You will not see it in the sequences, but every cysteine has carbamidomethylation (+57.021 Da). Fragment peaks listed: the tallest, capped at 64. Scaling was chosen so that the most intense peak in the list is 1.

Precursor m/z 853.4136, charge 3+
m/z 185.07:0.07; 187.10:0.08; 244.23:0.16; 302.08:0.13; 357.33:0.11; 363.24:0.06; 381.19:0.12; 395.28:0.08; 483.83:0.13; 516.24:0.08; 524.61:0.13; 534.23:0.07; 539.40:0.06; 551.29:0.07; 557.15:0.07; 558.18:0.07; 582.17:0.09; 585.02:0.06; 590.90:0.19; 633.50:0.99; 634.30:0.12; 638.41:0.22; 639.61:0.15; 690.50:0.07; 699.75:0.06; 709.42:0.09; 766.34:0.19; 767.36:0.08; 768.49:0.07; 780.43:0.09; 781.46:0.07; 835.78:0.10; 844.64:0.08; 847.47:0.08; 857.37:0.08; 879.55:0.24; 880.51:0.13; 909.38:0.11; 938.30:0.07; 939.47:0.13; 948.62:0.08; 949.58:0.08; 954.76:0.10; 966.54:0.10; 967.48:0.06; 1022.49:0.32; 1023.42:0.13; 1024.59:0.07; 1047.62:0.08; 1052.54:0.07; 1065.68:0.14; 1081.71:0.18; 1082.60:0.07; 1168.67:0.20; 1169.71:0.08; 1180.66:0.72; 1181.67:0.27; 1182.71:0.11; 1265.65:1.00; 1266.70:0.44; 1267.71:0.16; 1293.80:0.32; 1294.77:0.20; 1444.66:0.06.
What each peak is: 244.23 = y2, 363.24 = y3-H2O, 381.19 = y3, 483.83 = b10^2+, 551.29 = b6, 585.02 = y11^2+, 590.90 = b12^2+, 633.50 = y12^2+, 638.41 = y5 or b7, 709.42 = y6, 766.34 = b8, 767.36 = b8 13C, 780.43 = y7, 847.47 = p-H2O^3+, 879.55 = b9, 880.51 = b9 13C, 948.62 = b10-H2O, 949.58 = b10-NH3, 966.54 = b10, 967.48 = b10 13C, 1047.62 = b11-H2O, 1065.68 = b11, 1081.71 = y10, 1082.60 = y10 13C, 1168.67 = y11, 1169.71 = y11 13C, 1180.66 = b12, 1181.67 = b12 13C, 1265.65 = y12, 1266.70 = y12 13C, 1293.80 = b13, 1294.77 = b13 13C
Likeliest peptide: GALGDHSQISVDIPSGDEAAAWHPK (confidence 99%)
Modifications: none
Molecular formula: C111H168N32O38
Precursor error: -0.3 ppm
Matched intensity: 69%
Bond coverage: 13 of 24
From protein: Uncharacterized protein (TGME49_250820, A0A125YIE5)
Protein's organism: Toxoplasma gondii
Precursor neutral mass: 2557.219 Da
Order taken from the database: G1-H6, S7-Q8, G16-E18, A20-W22, P24-K25

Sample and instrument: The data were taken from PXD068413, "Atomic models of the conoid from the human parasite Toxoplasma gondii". The sample analysed here came from Toxoplasma gondii. Proteins were subjected to digestion with trypsin. What were the spectra measured on? Orbitrap Eclipse. The fragment scans are low resolution (about ±0.5 m/z).